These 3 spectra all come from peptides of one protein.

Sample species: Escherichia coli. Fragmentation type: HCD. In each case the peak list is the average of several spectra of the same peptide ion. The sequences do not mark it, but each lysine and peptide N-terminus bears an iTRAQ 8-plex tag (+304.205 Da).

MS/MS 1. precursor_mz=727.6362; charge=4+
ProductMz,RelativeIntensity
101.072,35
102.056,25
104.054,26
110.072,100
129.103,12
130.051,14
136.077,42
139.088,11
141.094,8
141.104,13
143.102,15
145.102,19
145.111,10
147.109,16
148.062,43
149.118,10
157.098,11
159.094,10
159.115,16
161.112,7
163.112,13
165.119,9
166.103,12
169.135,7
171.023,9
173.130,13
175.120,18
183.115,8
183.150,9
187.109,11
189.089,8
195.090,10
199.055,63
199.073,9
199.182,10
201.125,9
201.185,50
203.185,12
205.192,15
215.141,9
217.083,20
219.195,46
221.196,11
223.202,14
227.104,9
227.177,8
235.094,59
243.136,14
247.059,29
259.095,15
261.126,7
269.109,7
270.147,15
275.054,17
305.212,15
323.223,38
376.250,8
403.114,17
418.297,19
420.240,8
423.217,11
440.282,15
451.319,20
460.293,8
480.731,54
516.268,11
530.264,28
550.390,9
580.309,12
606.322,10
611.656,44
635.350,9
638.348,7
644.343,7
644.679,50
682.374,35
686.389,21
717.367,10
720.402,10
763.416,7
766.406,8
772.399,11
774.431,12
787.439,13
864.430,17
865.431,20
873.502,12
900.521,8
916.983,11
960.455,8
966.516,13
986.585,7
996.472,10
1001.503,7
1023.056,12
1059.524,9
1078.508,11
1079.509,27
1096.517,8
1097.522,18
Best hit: SGMHQDVPKEDVIIESVTVSE
Confidence: firm
Could also be: none
Annotated peaks: 148.062 (y1) | 235.094 (y2) | 580.309 (b3) | 717.367 (b4) | 423.217 (b5++) | 960.455 (b6) | 480.731 (b6++) | 1059.524 (b7) | 530.264 (b7++) | 916.983 (b11++) | 611.656 (b11+++) | 966.516 (b12++) | 644.679 (b12+++) | 1023.056 (b13++) | 682.374 (b13+++) | 130.051 (y1-H2O) | 217.083 (y2-H2O) | 516.268 (y5-H2O) | 774.431 (int PKED) | 873.502 (int PKEDV) | 986.585 (int PKEDVI) | 101.072 (immonium Q) | 102.056 (immonium E) | 104.054 (immonium M) | 110.072 (immonium H) | 305.212 (whole tag)

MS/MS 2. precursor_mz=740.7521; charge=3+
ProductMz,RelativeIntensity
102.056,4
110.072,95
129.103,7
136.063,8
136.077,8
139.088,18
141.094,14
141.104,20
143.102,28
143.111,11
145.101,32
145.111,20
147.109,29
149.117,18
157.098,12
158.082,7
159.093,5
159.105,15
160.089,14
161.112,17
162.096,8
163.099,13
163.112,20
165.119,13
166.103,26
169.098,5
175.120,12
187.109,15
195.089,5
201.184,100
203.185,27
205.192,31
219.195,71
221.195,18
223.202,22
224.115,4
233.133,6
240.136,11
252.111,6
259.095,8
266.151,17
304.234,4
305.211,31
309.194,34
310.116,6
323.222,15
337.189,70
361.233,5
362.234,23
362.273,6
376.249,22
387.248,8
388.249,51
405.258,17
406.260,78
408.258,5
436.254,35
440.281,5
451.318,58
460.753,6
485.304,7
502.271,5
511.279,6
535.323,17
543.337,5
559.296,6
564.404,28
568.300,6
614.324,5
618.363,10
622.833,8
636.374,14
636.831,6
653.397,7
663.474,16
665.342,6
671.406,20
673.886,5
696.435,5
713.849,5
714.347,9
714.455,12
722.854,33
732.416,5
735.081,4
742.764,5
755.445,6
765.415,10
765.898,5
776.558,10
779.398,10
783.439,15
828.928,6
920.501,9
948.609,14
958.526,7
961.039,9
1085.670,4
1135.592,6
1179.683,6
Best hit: MVTFHTNHGDIVIK
Confidence: firm
Could also be: none
Annotated peaks: 451.318 (y1) | 564.404 (y2) | 663.474 (y3) | 776.558 (y4) | 948.609 (y6) | 1085.670 (y7) | 543.337 (y7++) | 436.254 (b1) | 535.323 (b2) | 636.374 (b3) | 783.439 (b4) | 920.501 (b5) | 460.753 (b5++) | 511.279 (b6++) | 1135.592 (b7) | 568.300 (b7++) | 636.831 (b8++) | 665.342 (b9++) | 722.854 (b10++) | 779.398 (b11++) | 828.928 (b12++) | 618.363 (b3-H2O) | 502.271 (b6-H2O++) | 559.296 (b7-H2O++) | 713.849 (b10-H2O++) | 714.347 (b10-NH3++) | 408.258 (a1) | 755.445 (a4) | 735.081 (parent-NH3+++) | 310.116 (int HGD) | 110.072 (immonium H) | 305.211 (whole tag)

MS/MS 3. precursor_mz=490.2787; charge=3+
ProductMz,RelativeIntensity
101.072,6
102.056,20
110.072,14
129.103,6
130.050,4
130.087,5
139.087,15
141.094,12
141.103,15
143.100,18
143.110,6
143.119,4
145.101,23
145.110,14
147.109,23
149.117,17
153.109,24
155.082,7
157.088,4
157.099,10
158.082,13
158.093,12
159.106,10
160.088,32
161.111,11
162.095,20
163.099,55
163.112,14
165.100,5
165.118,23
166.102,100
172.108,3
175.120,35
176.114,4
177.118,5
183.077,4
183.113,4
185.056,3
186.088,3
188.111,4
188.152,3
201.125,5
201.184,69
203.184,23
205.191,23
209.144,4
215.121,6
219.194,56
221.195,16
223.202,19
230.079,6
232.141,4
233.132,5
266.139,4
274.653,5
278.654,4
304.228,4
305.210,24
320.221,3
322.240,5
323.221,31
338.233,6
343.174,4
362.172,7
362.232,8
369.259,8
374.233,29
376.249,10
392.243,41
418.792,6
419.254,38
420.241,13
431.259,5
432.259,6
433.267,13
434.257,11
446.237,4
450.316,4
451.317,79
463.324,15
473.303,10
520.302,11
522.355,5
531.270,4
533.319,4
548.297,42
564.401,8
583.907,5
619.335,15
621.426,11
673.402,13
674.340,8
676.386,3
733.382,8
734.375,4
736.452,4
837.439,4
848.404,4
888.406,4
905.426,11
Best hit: NEANN[+0.9840]GLK
Confidence: firm
Could also be: none
Annotated peaks: 451.317 (y1) | 564.401 (y2) | 621.426 (y3) | 736.452 (y4) | 419.254 (b1) | 548.297 (b2) | 619.335 (b3) | 733.382 (b4) | 848.404 (b5) | 905.426 (b6) | 531.270 (b2-NH3) | 888.406 (b6-NH3) | 520.302 (a2) | 102.056 (immonium E) | 305.210 (whole tag) | 734.375 (b4 isotope)

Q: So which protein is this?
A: Peptidyl-prolyl cis-trans isomerase B (ppiB, P23869).

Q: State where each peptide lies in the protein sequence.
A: MVTFHTNHGDIVIK (1-14), NEANNGLK (70-77), SGMHQDVPKEDVIIESVTVSE (144-164).

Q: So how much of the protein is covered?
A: 43 of 164 residues, which is 26%.